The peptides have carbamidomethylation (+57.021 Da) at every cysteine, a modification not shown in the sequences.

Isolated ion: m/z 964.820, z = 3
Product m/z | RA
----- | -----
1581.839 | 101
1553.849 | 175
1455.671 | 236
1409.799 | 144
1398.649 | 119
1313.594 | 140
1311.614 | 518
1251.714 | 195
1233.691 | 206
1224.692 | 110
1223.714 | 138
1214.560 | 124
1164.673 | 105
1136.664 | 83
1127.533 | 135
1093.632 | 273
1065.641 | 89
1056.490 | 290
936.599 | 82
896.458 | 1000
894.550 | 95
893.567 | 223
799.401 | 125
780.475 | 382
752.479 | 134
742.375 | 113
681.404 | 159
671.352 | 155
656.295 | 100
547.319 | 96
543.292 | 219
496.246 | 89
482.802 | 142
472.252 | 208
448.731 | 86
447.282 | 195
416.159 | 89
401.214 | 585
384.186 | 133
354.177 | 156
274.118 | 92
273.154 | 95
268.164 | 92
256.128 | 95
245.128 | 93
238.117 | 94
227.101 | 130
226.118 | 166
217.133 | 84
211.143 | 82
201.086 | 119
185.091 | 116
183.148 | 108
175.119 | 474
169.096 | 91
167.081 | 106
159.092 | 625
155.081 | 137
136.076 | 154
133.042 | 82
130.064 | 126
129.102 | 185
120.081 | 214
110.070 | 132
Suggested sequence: RPGLVSAVLAEASWGSPSACPGAQAAPER
Reliability: almost certain, 99%
Neutral mass: 2891.438 Da
Annotated peaks:
y1 175.119
y3 401.214
y4 472.252
y5 543.292
y6 671.352
y7 742.375
y8 799.401
y9 896.458
y9^2 448.731
y10 1056.490
y11 1127.533
y12 1214.560
y13 1311.614
y14 1398.649
y15 1455.671
b7 681.404
b8 780.475
b9 893.567
b9^2 447.282
b10^2 482.802
b11 1093.632
b11^2 547.319
b12 1164.673
b13 1251.714
b16 1581.839
y3-17 384.186
b13-18 1233.691
a8 752.479
a11 1065.641
a13 1223.714
a16 1553.849
int(PG) 155.081
int(SP-18) 167.081
int(AP) 169.096
int(SP) 185.091
int(AE) 201.086
int(PGA) 226.118
int(PE) 227.101
int(PSA-18) 238.117
int(PSA) 256.128
int(PGL) 268.164
int(SW) 274.118
int(PGAQ) 354.177
int(PSAC) 416.159
immonium C(cam) 133.042
immonium W 159.092

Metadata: Experimental condition: run type: standard. The fragmentation method was HCD. Material: synthetic peptides.